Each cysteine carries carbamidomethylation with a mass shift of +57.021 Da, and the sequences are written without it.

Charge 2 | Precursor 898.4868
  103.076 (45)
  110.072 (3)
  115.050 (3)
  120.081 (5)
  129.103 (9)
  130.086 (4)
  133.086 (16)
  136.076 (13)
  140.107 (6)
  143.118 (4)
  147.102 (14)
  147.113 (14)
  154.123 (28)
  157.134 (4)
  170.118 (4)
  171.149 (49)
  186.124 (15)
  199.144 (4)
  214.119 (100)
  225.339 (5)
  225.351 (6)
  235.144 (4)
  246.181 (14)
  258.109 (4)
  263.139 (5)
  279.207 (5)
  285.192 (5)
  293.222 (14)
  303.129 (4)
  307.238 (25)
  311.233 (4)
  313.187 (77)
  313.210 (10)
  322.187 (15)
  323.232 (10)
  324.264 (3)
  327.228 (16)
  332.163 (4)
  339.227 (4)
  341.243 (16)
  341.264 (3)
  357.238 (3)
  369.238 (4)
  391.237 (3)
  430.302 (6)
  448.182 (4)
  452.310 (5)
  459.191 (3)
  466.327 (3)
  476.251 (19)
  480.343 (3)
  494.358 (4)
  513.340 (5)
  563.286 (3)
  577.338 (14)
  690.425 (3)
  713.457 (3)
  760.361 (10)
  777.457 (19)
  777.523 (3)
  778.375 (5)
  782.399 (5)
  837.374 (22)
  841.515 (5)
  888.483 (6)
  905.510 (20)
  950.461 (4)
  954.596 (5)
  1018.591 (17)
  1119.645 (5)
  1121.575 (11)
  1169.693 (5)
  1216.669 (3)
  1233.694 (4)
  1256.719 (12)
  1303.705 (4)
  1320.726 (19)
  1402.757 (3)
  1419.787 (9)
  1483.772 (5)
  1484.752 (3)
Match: [Carbamyl]-AVVYSNTIQSIM[Oxidation]AIVK
Confidence: fairly confident
Could also be: nothing close
Mods: carbamylation on the N-terminus and oxidation on M12
Precursor mass error: +2.3 ppm
Explained intensity: 60%
Bond coverage: 14 of 15
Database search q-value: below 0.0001
Protein's organism: Mus musculus
Observed mass: 1794.959 Da
Peak identities: 147.113 y1; 246.181 y2; 430.302 y4; 577.338 y5; 690.425 y6; 777.457 y7; 905.510 y8; 1018.591 y9; 1119.645 y10; 1233.694 y11; 1320.726 y12; 1483.772 y13; 115.050 b1; 214.119 b2; 313.187 b3; 476.251 b4; 563.286 b5; 778.375 b7; 129.103 y1-H2O; 130.086 y1-NH3; 513.340 y5-CH4SO; 713.457 y7-CH4SO; 841.515 y8-CH4SO; 888.483 y8-NH3; 954.596 y9-CH4SO; 1169.693 y11-CH4SO; 1216.669 y11-NH3; 1256.719 y12-CH4SO; 1303.705 y12-NH3; 1419.787 y13-CH4SO; 760.361 b7-H2O; 186.124 a2; 285.192 a3; 171.149 int VV-CO; 199.144 int VV; 235.144 int VY-CO; 263.139 int VY; 303.129 int SNT; 332.163 int IM[Oxidation]A; 136.076 immonium Y

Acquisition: organism=Mus musculus. Experimental condition: strain: NIH3T3; material: cell lysate; extract: biotinylated 20(S)-hydroxycholesterol probe pulldown. Digested with trypsin. Fragmentation used: HCD.